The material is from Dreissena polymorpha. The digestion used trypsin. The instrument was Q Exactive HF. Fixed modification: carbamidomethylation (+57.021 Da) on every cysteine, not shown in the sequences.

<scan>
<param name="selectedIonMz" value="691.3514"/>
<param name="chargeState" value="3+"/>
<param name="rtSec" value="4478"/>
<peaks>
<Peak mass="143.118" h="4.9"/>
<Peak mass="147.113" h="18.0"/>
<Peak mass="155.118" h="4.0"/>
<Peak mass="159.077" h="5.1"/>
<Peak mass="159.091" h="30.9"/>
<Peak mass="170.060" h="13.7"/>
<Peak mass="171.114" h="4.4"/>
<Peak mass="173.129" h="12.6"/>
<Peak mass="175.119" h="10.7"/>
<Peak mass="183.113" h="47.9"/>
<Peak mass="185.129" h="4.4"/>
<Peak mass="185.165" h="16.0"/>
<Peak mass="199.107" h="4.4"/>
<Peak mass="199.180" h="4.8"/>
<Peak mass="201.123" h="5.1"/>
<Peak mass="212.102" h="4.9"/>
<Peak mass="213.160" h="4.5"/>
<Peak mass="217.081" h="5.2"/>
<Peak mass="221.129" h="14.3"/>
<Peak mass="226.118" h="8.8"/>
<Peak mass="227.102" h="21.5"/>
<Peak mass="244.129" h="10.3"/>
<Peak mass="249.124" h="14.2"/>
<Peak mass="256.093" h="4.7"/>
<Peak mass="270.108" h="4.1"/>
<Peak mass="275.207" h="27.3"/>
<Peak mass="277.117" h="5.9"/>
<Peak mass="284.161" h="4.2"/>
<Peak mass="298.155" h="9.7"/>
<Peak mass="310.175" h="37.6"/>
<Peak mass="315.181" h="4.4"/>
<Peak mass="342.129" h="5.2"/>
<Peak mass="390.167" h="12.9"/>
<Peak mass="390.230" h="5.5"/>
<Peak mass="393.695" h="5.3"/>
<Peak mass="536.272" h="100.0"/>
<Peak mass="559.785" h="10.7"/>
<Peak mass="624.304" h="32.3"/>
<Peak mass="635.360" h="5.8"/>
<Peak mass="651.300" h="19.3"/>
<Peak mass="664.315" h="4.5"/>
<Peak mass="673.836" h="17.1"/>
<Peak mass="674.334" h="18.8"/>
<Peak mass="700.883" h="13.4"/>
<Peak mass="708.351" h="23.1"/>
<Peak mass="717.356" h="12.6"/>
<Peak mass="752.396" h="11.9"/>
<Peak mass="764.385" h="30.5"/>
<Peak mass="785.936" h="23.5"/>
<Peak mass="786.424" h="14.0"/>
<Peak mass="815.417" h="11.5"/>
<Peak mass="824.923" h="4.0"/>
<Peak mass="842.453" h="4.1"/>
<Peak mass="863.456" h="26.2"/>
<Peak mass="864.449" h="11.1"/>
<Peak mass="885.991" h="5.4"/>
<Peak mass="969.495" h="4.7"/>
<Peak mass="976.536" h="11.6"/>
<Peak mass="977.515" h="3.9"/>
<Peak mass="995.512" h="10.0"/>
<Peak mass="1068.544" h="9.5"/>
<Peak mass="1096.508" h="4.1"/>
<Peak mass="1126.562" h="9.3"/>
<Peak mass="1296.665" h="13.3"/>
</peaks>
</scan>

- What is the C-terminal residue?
  Lysine [K].

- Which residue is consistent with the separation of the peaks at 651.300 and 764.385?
  Subtraction gives 113.085, which matches the residue mass of leucine or isoleucine (L/I) (113.084).

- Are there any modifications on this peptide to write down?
  Yes. To be listed: oxidation on M6.

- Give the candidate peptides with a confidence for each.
  WKYELM(+15.99)GTALVIDPEYK
How sure: near certain, 99%
Lower-ranked matches: none close

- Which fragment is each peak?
  147.11,y1
159.09,immonium W
298.16,b2-17
310.18,y2
315.18,b2
342.13,int DPE
390.17,int ELM(+15.99)
536.27,y4
651.30,y5
764.39,y6
863.46,y7
976.54,y8
1096.51,b9

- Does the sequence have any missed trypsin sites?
  The chain stayed uncut after K2, which makes 1.